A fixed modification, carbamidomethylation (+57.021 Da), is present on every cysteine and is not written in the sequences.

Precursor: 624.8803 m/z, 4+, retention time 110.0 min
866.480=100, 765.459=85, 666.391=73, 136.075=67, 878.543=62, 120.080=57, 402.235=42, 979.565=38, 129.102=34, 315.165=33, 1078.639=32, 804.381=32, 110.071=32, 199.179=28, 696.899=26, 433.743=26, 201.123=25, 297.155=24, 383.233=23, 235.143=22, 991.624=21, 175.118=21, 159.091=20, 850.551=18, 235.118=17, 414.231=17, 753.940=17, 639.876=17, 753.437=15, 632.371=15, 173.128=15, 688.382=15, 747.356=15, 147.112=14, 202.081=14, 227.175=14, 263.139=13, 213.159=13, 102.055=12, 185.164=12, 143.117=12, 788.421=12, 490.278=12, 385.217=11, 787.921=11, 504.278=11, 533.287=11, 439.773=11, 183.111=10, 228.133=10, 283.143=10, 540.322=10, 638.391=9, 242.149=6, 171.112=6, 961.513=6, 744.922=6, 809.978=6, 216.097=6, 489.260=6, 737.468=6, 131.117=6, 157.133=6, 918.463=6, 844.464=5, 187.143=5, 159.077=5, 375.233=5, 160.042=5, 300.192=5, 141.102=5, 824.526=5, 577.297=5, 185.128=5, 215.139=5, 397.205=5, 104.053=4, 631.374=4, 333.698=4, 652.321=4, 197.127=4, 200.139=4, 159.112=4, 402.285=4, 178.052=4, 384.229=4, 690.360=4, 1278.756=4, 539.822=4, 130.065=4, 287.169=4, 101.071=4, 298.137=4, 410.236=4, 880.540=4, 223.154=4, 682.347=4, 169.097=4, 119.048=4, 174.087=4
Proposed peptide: VRIPAEVLILNSIVLPHKELSR [99%]
PTMs: none | Molecular formula: C114H198N32O30 | Error: -1.2 ppm | Protein: Mannose-1-phosphate guanylyltransferase regulatory subunit alpha (Gmppa, Q922H4) | Location: 391-412 | Protein's organism: Mus musculus | Stretches of unproven order: V1-E6, S12-I13, L20-S21
Fragment ions:
175.12 → y1
375.23 → y3
504.28 → y4
632.37 → y5
385.22 → y6++
866.48 → y7
433.74 → y7++
979.57 → y8
1078.64 → y9
539.82 → y9++
1278.76 → y11
639.88 → y11++
696.90 → y12++
753.44 → y13++
809.98 → y14++
540.32 → y14+++
666.39 → b6
333.70 → b6++
765.46 → b7
383.23 → b7++
878.54 → b8
439.77 → b8++
991.62 → b9
631.37 → y11-NH3++
688.38 → y12-NH3++
744.92 → y13-NH3++
120.08 → b2-NH3++
638.39 → a6
737.47 → a7
850.55 → a8
141.10 → int(PA-CO)
169.10 → int(PA)
173.13 → int(SI-CO)
174.09 → int(NS-CO)
183.11 → int(SI-H2O)
185.16 → int(VL-CO)
199.18 → int(LI-CO)
200.14 → int(LN-CO)
201.12 → int(SI)
202.08 → int(NS)
213.16 → int(VL)
227.18 → int(LI)
228.13 → int(LN)
235.12 → int(PH)
297.16 → int(LNS-H2O)
298.14 → int(PAE)
300.19 → int(SIV)
315.17 → int(LNS)
397.21 → int(PAEV)
414.23 → int(NSIV)
102.06 → imm. E
110.07 → imm. H
753.94 → y13++ M+1

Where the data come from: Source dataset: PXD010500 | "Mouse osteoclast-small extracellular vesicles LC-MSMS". Organism of origin: Mus musculus. Conditions of this sample: strain: RAW264.7; material: small extracellular vesicles from maturing osteoclasts; treatment: RANKL 100 ng/mL and M-CSF 10 ng/mL; medium: alpha-MEM with 10% FBS; extract: 100,000 g pellet, tryptic digest. The enzyme used for digestion was trypsin. Data acquired on Q Exactive.